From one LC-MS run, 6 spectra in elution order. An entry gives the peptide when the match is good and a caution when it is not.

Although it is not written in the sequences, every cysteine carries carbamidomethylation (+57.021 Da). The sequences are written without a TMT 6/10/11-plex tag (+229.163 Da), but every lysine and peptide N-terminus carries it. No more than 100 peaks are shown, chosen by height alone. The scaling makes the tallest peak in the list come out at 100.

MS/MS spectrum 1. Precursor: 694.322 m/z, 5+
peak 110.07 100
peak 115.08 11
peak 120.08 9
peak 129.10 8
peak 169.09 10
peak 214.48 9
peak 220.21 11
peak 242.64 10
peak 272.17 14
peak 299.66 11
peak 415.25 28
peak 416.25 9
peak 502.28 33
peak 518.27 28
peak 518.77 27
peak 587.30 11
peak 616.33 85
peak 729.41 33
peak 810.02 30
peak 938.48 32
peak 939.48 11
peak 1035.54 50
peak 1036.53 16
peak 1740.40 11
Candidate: ANSNLT[+79.9663]LTDTEHENTETDHPSSLQNHPR (confidence 0.30); else ANSNLTLTDTEHENTET[+79.9663]DHPSSLQNHPR (confidence 0.15); else ANSNLTLTDT[+79.9663]EHENTETDHPSSLQNHPR (confidence 0.15); else ANSNLTLTDTEHENT[+79.9663]ETDHPSSLQNHPR (confidence 0.15); else anything else (confidence 0.25)
These differ only in where the modification sits.
Fragment ions for the first candidate: immonium H 110.07, y2 272.17, b2 415.25, b2 iso1 416.25, b3 502.28, y9²⁺ 518.27, y9²⁺ iso1 518.77, b4 616.33, b5 729.41, y8 938.48, y8 iso1 939.48, y9 1035.54, y9 iso1 1036.53

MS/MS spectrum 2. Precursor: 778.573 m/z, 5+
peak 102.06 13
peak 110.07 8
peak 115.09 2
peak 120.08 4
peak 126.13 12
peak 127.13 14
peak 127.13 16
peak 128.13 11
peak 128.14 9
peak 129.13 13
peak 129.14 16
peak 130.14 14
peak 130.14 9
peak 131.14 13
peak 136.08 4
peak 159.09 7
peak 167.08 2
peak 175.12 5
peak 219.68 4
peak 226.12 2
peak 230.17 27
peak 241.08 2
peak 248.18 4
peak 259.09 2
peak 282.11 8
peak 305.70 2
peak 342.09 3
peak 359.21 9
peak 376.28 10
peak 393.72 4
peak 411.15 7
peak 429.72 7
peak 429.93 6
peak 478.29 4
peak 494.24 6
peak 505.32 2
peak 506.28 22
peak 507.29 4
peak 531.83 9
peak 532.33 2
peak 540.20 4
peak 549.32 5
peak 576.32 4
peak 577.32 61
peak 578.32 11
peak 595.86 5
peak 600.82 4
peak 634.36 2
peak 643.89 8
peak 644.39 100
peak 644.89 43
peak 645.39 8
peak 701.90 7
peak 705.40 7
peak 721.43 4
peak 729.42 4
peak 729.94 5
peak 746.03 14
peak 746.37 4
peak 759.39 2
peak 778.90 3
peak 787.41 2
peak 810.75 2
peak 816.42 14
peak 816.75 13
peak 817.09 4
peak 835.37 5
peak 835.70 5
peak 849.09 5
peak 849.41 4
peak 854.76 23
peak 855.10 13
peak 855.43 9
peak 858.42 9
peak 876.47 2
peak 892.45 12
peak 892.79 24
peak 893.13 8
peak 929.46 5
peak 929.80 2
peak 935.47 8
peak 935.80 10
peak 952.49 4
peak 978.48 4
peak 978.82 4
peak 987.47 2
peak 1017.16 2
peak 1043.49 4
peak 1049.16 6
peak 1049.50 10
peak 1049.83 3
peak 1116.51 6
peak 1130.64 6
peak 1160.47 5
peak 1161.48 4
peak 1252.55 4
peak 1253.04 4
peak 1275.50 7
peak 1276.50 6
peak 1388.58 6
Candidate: EFAPS[+79.9663]DEELDSYRHGEEWDPQKAEEK (confidence 0.99)
Modifications: phosphorylation on S5 | Molecular formula: C159[13C]12H254N38[15N]3O60P | Protein's organism: Mus musculus
Fragment ions: immonium E 102.06, immonium H 110.07, immonium F 120.08, reporter 126.13, reporter 127.13, reporter 127.13, reporter 128.13, reporter 128.14, reporter 129.13, reporter 129.14, reporter 130.14, reporter 130.14, reporter 131.14, immonium Y 136.08, immonium W 159.09, int(PQ) 226.12, intact tag 230.17, int(EE-H2O) 241.08, int(EE) 259.09, b1 359.21, y1 376.28, y7³⁺ 429.93, a2 478.29, y2 505.32, b2 506.28, b2 iso1 507.29, y5²⁺ 531.83, y5²⁺ iso1 532.33, a3 549.32, b3 577.32, b3 iso1 578.32, y6²⁺ 595.86, y3 634.36, y7²⁺ 644.39, y7²⁺ iso1 644.89, y7²⁺ iso2 645.39, y8²⁺ 701.90, y4 705.40, y15³⁺ 787.41, y16³⁺ 816.42, y16³⁺ iso1 816.75, y16³⁺ iso2 817.09, y17³⁺ 854.76, y17³⁺ iso1 855.10, y17³⁺ iso2 855.43, b6-H3PO4 858.42, y18³⁺ 892.45, y18³⁺ iso1 892.79, y18³⁺ iso2 893.13, y19³⁺ 935.47, y19³⁺ iso1 935.80, y12²⁺ 952.49, y20³⁺ 978.48, y20³⁺ iso1 978.82, b7-H3PO4 987.47, b8-H3PO4 1116.51, b19-H3PO4²⁺ 1252.55, b19-H3PO4²⁺ iso1 1253.04

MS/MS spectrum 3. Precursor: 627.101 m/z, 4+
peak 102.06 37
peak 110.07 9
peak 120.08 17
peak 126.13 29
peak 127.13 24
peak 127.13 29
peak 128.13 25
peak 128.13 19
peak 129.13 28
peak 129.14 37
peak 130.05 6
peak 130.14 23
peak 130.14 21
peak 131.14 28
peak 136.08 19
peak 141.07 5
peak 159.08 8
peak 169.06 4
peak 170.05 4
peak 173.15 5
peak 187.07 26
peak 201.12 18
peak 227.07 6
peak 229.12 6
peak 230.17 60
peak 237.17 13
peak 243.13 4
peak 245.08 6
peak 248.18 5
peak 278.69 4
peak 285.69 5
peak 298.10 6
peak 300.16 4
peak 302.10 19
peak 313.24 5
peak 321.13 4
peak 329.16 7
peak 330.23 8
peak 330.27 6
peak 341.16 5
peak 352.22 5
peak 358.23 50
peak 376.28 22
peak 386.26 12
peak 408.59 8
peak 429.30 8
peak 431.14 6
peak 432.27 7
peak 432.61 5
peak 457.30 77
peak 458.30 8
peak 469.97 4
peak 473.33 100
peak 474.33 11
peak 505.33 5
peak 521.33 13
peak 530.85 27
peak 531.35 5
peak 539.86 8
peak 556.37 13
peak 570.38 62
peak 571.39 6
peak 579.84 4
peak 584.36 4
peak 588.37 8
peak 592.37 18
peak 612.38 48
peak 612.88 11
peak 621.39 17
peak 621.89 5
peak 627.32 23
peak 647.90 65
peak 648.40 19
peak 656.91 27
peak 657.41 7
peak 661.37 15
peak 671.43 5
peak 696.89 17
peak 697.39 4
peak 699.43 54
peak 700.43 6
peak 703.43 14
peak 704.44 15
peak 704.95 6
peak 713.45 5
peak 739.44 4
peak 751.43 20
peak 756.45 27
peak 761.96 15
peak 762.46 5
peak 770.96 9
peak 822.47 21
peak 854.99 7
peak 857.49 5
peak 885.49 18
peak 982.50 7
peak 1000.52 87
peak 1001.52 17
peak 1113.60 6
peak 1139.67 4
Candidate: QVLEGEDIAYKFT[+79.9663]PK (confidence 0.99)
Modifications: phosphorylation on T13 | Molecular formula: C104[13C]12H185N21[15N]3O34P | Protein's organism: Mus musculus
Fragment ions: immonium E 102.06, immonium F 120.08, reporter 126.13, reporter 127.13, reporter 127.13, reporter 128.13, reporter 128.13, reporter 129.13, reporter 129.14, reporter 130.14, reporter 130.14, reporter 131.14, immonium Y 136.08, int(EG-CO) 159.08, int(EG-H2O) 169.06, int(EG) 187.07, int(DI-CO) 201.12, int(ED-H2O) 227.07, int(DI) 229.12, intact tag 230.17, y2²⁺ 237.17, int(LE) 243.13, int(ED) 245.08, y3-H3PO4²⁺ 278.69, int(LEG) 300.16, int(GED) 302.10, a1 330.23, y4-H3PO4²⁺ 352.22, b1 358.23, y1 376.28, a2 429.30, int(EGED) 431.14, b2 457.30, b2 iso1 458.30, y2 473.33, y2 iso1 474.33, int(KF) 505.33, int(YK) 521.33, y5-H3PO4²⁺ 530.85, y5-H3PO4²⁺ iso1 531.35, y3-H3PO4 556.37, b3 570.38, b3 iso1 571.39, y5²⁺ 579.84, int(AYK) 592.37, y6-H3PO4²⁺ 612.38, y6-H3PO4²⁺ iso1 612.88, y7-H3PO4²⁺ 647.90, y7-H3PO4²⁺ iso1 648.40, y6²⁺ 661.37, a4 671.43, y7²⁺ 696.89, y7²⁺ iso1 697.39, b4 699.43, b4 iso1 700.43, y4-H3PO4 703.43, y8-H3PO4²⁺ 704.44, y8-H3PO4²⁺ iso1 704.95, int(AYKF) 739.44, b5 756.45, y9-H3PO4²⁺ 761.96, y9-H3PO4²⁺ iso1 762.46, y11-H3PO4²⁺ 854.99, a6 857.49, b6 885.49, b7-H2O 982.50, b7 1000.52, b7 iso1 1001.52, b8 1113.60

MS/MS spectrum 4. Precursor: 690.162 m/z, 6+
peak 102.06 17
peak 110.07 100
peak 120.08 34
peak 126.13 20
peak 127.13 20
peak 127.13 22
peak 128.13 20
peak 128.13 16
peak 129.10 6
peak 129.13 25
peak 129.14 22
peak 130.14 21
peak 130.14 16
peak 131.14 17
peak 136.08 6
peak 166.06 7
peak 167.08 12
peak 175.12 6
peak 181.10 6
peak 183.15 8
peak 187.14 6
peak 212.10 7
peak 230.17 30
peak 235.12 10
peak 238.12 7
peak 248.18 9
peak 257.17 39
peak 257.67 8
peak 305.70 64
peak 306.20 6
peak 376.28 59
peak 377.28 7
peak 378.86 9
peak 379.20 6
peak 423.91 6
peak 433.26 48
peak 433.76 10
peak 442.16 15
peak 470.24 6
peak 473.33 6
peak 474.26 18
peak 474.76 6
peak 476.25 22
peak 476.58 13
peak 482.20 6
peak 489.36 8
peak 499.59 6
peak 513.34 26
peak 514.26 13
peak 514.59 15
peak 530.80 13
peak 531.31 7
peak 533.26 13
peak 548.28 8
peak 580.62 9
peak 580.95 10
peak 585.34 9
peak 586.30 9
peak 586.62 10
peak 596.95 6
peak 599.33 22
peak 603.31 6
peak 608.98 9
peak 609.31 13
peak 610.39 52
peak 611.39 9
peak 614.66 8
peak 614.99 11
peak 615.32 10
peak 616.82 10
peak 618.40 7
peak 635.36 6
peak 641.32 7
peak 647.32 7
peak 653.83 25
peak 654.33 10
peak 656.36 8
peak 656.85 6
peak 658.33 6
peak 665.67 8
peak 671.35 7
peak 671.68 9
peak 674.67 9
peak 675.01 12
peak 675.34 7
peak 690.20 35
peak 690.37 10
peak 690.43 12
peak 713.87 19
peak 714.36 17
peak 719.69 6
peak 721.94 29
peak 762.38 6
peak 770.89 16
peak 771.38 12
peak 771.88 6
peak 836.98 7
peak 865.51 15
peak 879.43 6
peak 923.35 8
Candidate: FRTPSELHNDNFS[+79.9663]LS[+79.9663]TIAEGSHPNDDPSAPHK (confidence 0.30); else FRTPSELHNDNFSLS[+79.9663]T[+79.9663]IAEGSHPNDDPSAPHK (confidence 0.20); else FRTPSELHNDNFS[+79.9663]LST[+79.9663]IAEGSHPNDDPSAPHK (confidence 0.15); else FRTPSELHNDNFSLS[+79.9663]TIAEGS[+79.9663]HPNDDPSAPHK (confidence 0.10); else anything else (confidence 0.25)
These differ only in where the modification sits.
Fragment ions for the first candidate: immonium E 102.06, immonium H 110.07, immonium F 120.08, reporter 126.13, reporter 127.13, reporter 127.13, reporter 128.13, reporter 128.13, reporter 129.13, reporter 129.14, reporter 130.14, reporter 130.14, reporter 131.14, int(PN) 212.10, intact tag 230.17, int(HP) 235.12, y2²⁺ 257.17, y2²⁺ iso1 257.67, y3²⁺ 305.70, y3²⁺ iso1 306.20, y1 376.28, y1 iso1 377.28, y6²⁺ 433.26, y6²⁺ iso1 433.76, int(PNDD) 442.16, b6²⁺ 474.26, b6²⁺ iso1 474.76, b10³⁺ 476.25, b10³⁺ iso1 476.58, y2 513.34, b11³⁺ 514.26, b11³⁺ iso1 514.59, b7²⁺ 530.80, b7²⁺ iso1 531.31, b8²⁺ 599.33, y3 610.39, y3 iso1 611.39, y10²⁺ 653.83, b9²⁺ 656.36, b10²⁺ 713.87, b10²⁺ iso1 714.36, b11-NH3²⁺ 762.38, b11²⁺ 770.89, y6 865.51

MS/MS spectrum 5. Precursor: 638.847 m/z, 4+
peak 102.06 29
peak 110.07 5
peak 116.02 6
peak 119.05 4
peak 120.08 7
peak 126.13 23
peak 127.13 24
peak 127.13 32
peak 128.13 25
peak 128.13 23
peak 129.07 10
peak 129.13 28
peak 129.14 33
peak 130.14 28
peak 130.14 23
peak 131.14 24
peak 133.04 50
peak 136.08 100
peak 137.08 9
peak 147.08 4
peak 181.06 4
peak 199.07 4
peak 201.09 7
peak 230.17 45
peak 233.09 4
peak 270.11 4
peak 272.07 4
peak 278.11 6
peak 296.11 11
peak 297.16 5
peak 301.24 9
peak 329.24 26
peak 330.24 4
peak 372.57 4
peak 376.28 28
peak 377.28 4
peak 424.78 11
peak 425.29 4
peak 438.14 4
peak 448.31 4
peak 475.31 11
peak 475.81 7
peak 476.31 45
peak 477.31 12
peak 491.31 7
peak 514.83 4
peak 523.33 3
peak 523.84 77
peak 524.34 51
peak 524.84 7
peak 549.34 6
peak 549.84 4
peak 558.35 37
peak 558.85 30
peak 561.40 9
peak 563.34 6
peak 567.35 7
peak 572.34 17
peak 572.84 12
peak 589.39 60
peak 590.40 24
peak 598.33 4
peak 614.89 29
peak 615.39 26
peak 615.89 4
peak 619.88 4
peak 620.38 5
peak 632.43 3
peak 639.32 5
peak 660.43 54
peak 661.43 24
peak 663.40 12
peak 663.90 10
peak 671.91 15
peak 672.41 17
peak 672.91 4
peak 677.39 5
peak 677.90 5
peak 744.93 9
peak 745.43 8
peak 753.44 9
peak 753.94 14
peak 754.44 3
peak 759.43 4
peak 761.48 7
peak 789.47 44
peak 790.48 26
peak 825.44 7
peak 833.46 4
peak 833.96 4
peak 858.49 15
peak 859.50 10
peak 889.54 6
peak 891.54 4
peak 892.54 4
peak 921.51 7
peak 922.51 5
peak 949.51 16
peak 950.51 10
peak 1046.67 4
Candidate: VFLAECYNLS[+79.9663]PTKDK (confidence 0.99)
Modifications: phosphorylation on S10 | Molecular formula: C104[13C]12H186N22[15N]3O34PS | Protein's organism: Mus musculus
Fragment ions: immonium E 102.06, immonium F 120.08, reporter 126.13, reporter 127.13, reporter 127.13, reporter 128.13, reporter 128.13, reporter 129.13, reporter 129.14, reporter 130.14, reporter 130.14, reporter 131.14, immonium C(cam) 133.04, immonium Y 136.08, immonium Y iso1 137.08, int(AE) 201.09, intact tag 230.17, int(YN) 278.11, a1 301.24, b1 329.24, b1 iso1 330.24, y1 376.28, y1 iso1 377.28, y3²⁺ 424.78, y3²⁺ iso1 425.29, int(CYN) 438.14, a2 448.31, y4²⁺ 475.31, y4²⁺ iso1 475.81, b2 476.31, b2 iso1 477.31, y2 491.31, y5-H2O²⁺ 514.83, y5²⁺ 523.84, y5²⁺ iso1 524.34, y5²⁺ iso2 524.84, y6-H3PO4²⁺ 558.35, y6-H3PO4²⁺ iso1 558.85, a3 561.40, b3 589.39, b3 iso1 590.40, y6-H2O²⁺ 598.33, y7-H3PO4²⁺ 614.89, y7-H3PO4²⁺ iso1 615.39, y7-H3PO4²⁺ iso2 615.89, a4 632.43, b4 660.43, b4 iso1 661.43, y8-H3PO4²⁺ 671.91, y8-H3PO4²⁺ iso1 672.41, y8-H3PO4²⁺ iso2 672.91, y9-H3PO4²⁺ 753.44, y9-H3PO4²⁺ iso1 753.94, y9-H3PO4²⁺ iso2 754.44, a5 761.48, b5 789.47, b5 iso1 790.48, y10-H3PO4²⁺ 833.46, y10-H3PO4²⁺ iso1 833.96, a6 921.51, a6 iso1 922.51, b6 949.51, b6 iso1 950.51, y5 1046.67

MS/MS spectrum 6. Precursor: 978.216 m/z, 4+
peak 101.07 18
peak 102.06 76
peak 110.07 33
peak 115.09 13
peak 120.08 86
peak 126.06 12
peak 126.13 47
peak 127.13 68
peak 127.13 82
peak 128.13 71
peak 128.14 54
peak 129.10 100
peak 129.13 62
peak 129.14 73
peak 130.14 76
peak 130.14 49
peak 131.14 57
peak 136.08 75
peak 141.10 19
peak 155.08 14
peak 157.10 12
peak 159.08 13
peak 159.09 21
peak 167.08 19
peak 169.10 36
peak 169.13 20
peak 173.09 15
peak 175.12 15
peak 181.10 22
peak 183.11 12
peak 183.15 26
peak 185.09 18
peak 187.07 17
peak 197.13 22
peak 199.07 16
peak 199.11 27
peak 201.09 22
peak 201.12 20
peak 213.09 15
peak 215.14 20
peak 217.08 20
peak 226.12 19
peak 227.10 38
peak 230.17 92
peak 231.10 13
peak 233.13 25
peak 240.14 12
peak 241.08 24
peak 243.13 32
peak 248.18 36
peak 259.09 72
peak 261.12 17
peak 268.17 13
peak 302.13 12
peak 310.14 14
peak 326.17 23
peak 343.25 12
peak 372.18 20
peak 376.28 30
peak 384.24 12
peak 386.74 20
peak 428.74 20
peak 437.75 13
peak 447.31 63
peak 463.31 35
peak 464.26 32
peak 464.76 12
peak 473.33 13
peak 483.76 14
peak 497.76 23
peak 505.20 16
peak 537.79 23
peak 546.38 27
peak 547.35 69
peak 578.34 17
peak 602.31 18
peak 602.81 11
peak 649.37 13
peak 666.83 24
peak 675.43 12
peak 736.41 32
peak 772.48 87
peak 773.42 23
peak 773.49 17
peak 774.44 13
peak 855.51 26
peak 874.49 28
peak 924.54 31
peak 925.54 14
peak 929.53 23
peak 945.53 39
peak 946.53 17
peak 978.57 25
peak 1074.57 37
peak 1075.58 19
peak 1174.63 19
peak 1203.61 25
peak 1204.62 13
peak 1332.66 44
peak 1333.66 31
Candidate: IGFPETAEEELEEIASENSDSIYSST[+79.9663]PEVKA (confidence 0.40); else IGFPETAEEELEEIASENSDSIY[+79.9663]SSTPEVKA (confidence 0.35); else anything else (confidence 0.25)
These differ only in where the modification sits.
Fragment ions for the first candidate: immonium E 102.06, immonium F 120.08, reporter 126.13, reporter 127.13, reporter 127.13, reporter 128.13, reporter 128.14, reporter 129.13, reporter 129.14, reporter 130.14, reporter 130.14, reporter 131.14, immonium Y 136.08, intact tag 230.17, int(ETA) 302.13, int(PEV) 326.17, b1 343.25, int(EEL) 372.18, y5²⁺ 386.74, y2 447.31, y3 546.38, b3 547.35, y4 675.43, y5 772.48, y5 iso1 773.49, y6-H3PO4 855.51, b6 874.49, b7 945.53, b7 iso1 946.53, b8 1074.57, b8 iso1 1075.58, b9 1203.61, b9 iso1 1204.62, b10 1332.66, b10 iso1 1333.66

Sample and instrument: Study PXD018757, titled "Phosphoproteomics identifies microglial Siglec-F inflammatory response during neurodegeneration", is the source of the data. The biological material was derived from Mus musculus. Phosphoproteomics of mouse models of neurodegeneration (CK-p25, 5XFAD, Tau P301S) in hippocampus and cortex, compared with wild-type or control mice. TMT-multiplexed peptides were enriched for phosphotyrosine, MAPK/CDK substrate motifs or global phosphopeptides. Urea lysis, trypsin digestion, TMT 6/10-plex labelling, pTyr IP plus IMAC, pSer/pThr motif IP, high-pH fractionation, Fe-NTA; nanoLC-MS/MS on Q Exactive Plus/HF-X Orbitrap, HCD. The proteins underwent trypsin digestion. Spectra were acquired by HCD fragmentation.